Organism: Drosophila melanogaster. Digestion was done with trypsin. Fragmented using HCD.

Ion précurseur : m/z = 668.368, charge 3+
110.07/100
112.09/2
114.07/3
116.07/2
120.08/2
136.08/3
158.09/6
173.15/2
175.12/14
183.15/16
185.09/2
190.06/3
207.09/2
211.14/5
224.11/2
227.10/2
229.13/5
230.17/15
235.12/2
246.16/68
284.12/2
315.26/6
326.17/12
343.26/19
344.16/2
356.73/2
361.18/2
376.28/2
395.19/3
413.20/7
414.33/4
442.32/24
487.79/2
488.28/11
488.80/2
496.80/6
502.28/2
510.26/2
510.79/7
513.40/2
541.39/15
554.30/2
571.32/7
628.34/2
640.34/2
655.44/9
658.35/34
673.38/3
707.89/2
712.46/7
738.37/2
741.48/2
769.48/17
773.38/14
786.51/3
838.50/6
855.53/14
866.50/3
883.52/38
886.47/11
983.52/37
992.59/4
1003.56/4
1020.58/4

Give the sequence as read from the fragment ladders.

The precursor appears at m/z 668.368 with charge 3+; its neutral mass is 2002.082 Da.

y series, read from the C-terminus, starting from water plus a proton (19.018):
y1 175.12: +156.10 = R
y2 246.16: +71.04 = A
y3 361.18: +115.02 = D
y5 571.32: +210.14 = possibly L/I + P
y6 658.35: +87.03 = S
y7 773.38: +115.03 = D
y8 886.47: +113.09 = L/I
y9 983.52: +97.05 = P
Remaining mass between the last y ion and MH+: 1019.57 = an unread stretch

b ladder, read from the N-terminal end, beginning with a proton (1.007):
b1 343.26: +342.25 = L/I with the terminal +229.16
b2 442.32: +99.06 = V
b3 541.39: +99.07 = V
b4 655.44: +114.05 = N
b5 712.46: +57.02 = G
b6 769.48: +57.02 = G
b7 883.52: +114.04 = N
b8 1020.58: +137.06 = H

Reading, N- to C-terminus: (+229.16)-LVVNGGNHPLDS{210.14}DAR (unresolved stretches are given as masses). L is written for L/I.

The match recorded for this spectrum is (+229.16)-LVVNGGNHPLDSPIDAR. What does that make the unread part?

The gap of 210.14 is PI, calculated 210.137.
Calculated mass 2002.080 Da; observed 2002.082 Da.

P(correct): 99%
Annotated peaks:
* 110.07 = imm(H)
* 112.09 = imm(R-NH3)
* 158.09 = y1-NH3
* 175.12 = y1
* 183.15 = internal PL-CO
* 185.09 = internal SP
* 211.14 = internal PL
* 229.13 = y2-NH3
* 230.17 = intact tag
* 235.12 = internal HP
* 246.16 = y2
* 315.26 = a1
* 326.17 = internal PLD
* 343.26 = b1
* 344.16 = y3-NH3
* 361.18 = y3
* 413.20 = internal PLDS
* 414.33 = a2
* 442.32 = b2
* 502.28 = b8-NH3^2
* 510.26 = internal PLDSP
* 510.79 = b8^2
* 513.40 = a3
* 541.39 = b3
* 554.30 = y5-NH3
* 571.32 = y5
* 640.34 = y6-H2O
* 655.44 = b4
* 658.35 = y6
* 673.38 = b11^2
* 707.89 = b12-H2O^2
* 712.46 = b5
* 741.48 = a6
* 769.48 = b6
* 773.38 = y7
* 855.53 = a7
* 866.50 = b7-NH3
* 883.52 = b7
* 886.47 = y8
* 983.52 = y9
* 992.59 = a8
* 1003.56 = b8-NH3
* 1020.58 = b8